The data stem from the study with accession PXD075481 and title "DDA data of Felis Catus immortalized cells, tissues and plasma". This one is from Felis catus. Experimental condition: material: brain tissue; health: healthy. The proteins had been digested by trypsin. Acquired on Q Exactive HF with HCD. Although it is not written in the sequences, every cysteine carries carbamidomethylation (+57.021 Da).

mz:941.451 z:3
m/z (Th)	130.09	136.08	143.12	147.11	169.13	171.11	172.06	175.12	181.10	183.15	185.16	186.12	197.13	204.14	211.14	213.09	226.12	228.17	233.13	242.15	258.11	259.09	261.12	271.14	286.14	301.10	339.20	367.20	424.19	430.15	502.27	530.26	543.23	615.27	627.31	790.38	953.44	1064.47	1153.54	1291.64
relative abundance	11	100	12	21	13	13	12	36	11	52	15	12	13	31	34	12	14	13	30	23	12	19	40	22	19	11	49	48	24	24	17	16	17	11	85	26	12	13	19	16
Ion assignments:
147.11	y1
204.14	y2
367.20	y3
530.26	y4
627.31	y5
790.38	y6
953.44	y7
1291.64	y10
271.14	b3
130.09	y1-NH3
186.12	y2-H2O
1064.47	y8-NH3
143.12	internal GL-CO
171.11	internal GL
183.15	internal PL-CO
211.14	internal PL
233.13	internal YP-CO
242.15	internal LQ
261.12	internal YP
339.20	internal PLQ
424.19	internal YYP
502.27	internal PLQY
136.08	immonium Y
Sequences that fit:
#1 VGNVEYFGLGGYAGFPLQYYPYYGK (prob. 0.90)
PTMs: none
Formula: C139H184N28O36
Theoretical neutral mass: 2821.3428 Da
Matched intensity: 72%
Cleavages seen: 9 of 24
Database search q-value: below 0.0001
Source protein: Sodium/potassium-transporting ATPase subunit beta (ATP1B1, A0ABI7W9M3)
Order not fixed by the main ion series: V1-N3, V4-F15, P16-Q18